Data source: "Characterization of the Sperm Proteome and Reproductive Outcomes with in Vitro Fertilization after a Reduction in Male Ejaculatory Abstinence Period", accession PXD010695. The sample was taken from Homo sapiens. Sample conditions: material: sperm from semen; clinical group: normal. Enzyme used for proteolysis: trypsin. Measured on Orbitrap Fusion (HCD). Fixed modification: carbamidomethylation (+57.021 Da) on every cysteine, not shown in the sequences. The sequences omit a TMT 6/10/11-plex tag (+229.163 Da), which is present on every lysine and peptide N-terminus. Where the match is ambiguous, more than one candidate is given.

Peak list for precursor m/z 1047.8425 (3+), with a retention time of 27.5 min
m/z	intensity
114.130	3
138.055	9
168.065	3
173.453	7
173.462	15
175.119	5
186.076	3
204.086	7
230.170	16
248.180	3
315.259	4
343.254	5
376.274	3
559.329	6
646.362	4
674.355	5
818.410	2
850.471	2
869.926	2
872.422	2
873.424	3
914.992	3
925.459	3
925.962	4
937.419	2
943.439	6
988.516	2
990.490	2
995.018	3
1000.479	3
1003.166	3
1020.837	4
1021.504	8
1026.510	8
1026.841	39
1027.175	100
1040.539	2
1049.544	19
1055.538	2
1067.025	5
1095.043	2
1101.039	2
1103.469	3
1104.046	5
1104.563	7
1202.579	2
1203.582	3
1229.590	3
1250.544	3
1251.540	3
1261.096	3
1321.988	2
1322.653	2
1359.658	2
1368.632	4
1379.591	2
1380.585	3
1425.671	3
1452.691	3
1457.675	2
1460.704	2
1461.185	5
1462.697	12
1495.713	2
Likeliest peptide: ITDDM[Oxidation]DQVELKEFCPNEQNWR, probability 90%
PTMs: oxidation on M5
Calculated monoisotopic mass: 3140.4949 Da
Mass error: +3.4 ppm
Explained intensity: 22%
Protein: DnaJ homolog subfamily A member 4 (DNAJA4, Q8WW22)
Taxon: Homo sapiens
Assignments: 230.170 intact tag, 1026.510 precursor-CH4SO+++, 943.439 y7, 559.329 b3, 674.355 b4, 175.119 y1, 343.254 b1, 925.962 y12++ 13C, 646.362 a4, 315.259 a1, 1380.585 y10 13C, 1251.540 y9 13C, 1250.544 y9, 1261.096 b17-H2O++, 925.459 y12++, 1103.469 y8, 1000.479 b7-CH4SO, 1379.591 y10, 1095.043 y15-NH3++, 872.422 b6-CH4SO